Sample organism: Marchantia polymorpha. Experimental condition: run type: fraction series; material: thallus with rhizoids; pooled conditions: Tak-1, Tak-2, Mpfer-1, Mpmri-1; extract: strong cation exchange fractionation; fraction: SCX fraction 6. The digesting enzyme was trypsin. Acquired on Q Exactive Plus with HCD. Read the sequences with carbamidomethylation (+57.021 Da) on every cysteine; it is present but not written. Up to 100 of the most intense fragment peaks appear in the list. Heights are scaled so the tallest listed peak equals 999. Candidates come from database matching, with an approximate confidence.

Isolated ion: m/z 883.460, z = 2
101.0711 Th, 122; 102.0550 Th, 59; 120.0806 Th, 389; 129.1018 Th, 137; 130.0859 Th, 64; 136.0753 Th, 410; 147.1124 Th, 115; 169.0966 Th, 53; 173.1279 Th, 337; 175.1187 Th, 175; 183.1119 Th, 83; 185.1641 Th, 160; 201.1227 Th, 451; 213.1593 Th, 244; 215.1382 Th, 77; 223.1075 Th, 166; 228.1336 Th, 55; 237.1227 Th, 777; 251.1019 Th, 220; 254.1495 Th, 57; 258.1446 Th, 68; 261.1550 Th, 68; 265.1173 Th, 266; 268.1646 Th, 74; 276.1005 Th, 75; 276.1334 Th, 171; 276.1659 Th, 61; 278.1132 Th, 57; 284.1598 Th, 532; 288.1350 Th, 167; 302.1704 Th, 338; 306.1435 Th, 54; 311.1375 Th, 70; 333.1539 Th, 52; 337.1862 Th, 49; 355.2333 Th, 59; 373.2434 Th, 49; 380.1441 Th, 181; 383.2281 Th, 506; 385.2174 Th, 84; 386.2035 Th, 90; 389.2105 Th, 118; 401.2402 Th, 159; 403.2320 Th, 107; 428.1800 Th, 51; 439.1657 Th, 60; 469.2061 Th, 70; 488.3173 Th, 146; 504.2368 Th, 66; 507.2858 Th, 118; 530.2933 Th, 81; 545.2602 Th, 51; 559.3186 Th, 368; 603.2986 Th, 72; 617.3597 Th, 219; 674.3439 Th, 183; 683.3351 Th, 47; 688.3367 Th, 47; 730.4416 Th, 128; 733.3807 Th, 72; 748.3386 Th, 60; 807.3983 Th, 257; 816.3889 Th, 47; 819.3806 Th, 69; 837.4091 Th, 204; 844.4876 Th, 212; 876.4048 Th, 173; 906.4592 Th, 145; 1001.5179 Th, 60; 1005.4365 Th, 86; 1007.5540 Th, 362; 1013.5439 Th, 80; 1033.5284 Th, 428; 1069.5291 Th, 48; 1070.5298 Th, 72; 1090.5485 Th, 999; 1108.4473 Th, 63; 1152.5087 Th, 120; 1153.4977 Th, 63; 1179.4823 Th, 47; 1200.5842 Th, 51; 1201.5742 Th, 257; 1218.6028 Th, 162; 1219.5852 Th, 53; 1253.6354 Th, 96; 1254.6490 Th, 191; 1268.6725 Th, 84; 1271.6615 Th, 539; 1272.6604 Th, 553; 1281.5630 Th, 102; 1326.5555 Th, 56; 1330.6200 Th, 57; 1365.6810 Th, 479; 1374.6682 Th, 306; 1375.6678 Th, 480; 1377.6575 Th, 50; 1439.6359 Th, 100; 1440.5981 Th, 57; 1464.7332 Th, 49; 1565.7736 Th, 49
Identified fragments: {"y1": 147.11, "y3": 403.23, "y5": 559.32, "y6": 674.34, "y7": 837.41, "y9": 1033.53, "y10": 1090.55, "y11": 1218.60, "y12": 1365.68, "y12^2": 683.34, "y13": 1464.73, "y14": 1565.77, "b2": 201.12, "b3": 302.17, "b4": 401.24, "b7": 733.38, "y1-H2O": 129.10, "y1-NH3": 130.09, "y2-NH3": 258.14, "y3-H2O": 385.22, "y3-NH3": 386.20, "y11-H2O": 1200.58, "y11-NH3": 1201.57, "b2-H2O": 183.11, "b3-H2O": 284.16, "b4-H2O": 383.23, "b5-H2O": 530.29, "a2": 173.13, "a4": 373.24, "IT internal": 215.14, "VQ internal": 228.13, "GPV internal": 254.15, "FQ internal": 276.13, "FQG internal": 333.15, "imm. Q": 101.07, "imm. F": 120.08, "imm. Y": 136.08}
Match: SITVFQGPVYDGVQQK, 99%
Calculated mass: 1764.9046 Da
Explained intensity: 47%
Bond coverage: 11 of 15
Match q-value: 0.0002
Order taken from the database: S1-I2, P8-V9, G12-V13